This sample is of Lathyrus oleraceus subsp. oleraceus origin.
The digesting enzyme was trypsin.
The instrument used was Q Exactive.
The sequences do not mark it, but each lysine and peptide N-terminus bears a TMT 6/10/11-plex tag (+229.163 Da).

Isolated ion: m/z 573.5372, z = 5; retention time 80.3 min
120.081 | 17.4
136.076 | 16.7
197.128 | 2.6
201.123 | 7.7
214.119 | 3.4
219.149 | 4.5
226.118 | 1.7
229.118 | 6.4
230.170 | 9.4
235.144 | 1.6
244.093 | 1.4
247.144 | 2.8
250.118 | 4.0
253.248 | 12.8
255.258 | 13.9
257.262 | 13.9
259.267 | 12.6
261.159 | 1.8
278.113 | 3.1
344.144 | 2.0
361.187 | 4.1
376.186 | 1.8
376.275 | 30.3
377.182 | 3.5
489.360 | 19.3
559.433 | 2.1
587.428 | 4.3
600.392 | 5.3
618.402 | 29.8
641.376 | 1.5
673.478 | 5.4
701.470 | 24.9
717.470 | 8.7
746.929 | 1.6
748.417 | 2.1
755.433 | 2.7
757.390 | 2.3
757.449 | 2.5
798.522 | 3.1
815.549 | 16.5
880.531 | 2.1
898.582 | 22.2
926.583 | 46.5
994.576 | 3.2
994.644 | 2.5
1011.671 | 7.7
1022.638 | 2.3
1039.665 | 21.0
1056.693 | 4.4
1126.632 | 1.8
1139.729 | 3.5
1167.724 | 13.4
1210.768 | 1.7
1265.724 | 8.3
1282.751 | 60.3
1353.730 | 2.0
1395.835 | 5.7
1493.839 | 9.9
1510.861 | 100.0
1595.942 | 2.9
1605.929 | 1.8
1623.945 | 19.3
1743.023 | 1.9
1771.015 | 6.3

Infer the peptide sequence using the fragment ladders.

Precursor at m/z 573.5372 and 5+, hence neutral mass 2862.650 Da.

y-ion ladder, read starting at the C-terminus, from H2O plus a proton (19.018):
y1 376.275: +357.257 = K(+229.16)
y2 489.360: +113.085 = L/I
y3 618.402: +129.042 = E
y4 717.470: +99.068 = V
y5 880.531: +163.061 = Y
y6 994.576: +114.045 = N
Beyond the last y ion, up to the whole peptide (MH+): 1869.08 = an open gap

b-ion series, N-terminus onward, starting at 1.007 (a proton):
b1 587.428: +586.421 = K(+229.16) with the terminal +229.16
b2 701.470: +114.042 = N
b3 798.522: +97.052 = P
b4 926.583: +128.061 = Q
b5 1039.665: +113.082 = L/I
b6 1167.724: +128.059 = Q
b7 1282.751: +115.027 = D
b8 1395.835: +113.084 = L/I
b9 1510.861: +115.026 = D
b10 1623.945: +113.084 = L/I
b11 1771.015: +147.070 = F

b 1771.015 plus y 994.576 differs from the neutral mass plus two protons by 99.07 = V

Peptide matched to the spectrum: KNPQLQDLDIFVNYVEIK, computed mass 2862.646 Da. Caveat: nothing in these steps tells L from I.

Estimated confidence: 0.99
Annotation:
immonium F 120.081
immonium Y 136.076
DL-CO internal 201.123
VN internal 214.119
FV-CO internal 219.149
PQ internal 226.118
DL internal 229.118
tag ion 230.170
QD internal 244.093
FV internal 247.144
NY-CO internal 250.118
IF internal 261.159
NY internal 278.113
DLD internal 344.144
FVN internal 361.187
DIF internal 376.186
y1 376.275
VNY internal 377.182
y2 489.360
a1 559.433
b1 587.428
y3-H2O 600.392
y3 618.402
a2 673.478
b2 701.470
y4 717.470
b9-H2O++ 746.929
b3 798.522
y5 880.531
a4 898.582
b4 926.583
y6 994.576
a5 1011.671
b5-NH3 1022.638
b5 1039.665
a6 1139.729
b6 1167.724
b7-NH3 1265.724
b7 1282.751
b8 1395.835
b9-NH3 1493.839
b9 1510.861
a10 1595.942
b10-H2O 1605.929
b10 1623.945
a11 1743.023
b11 1771.015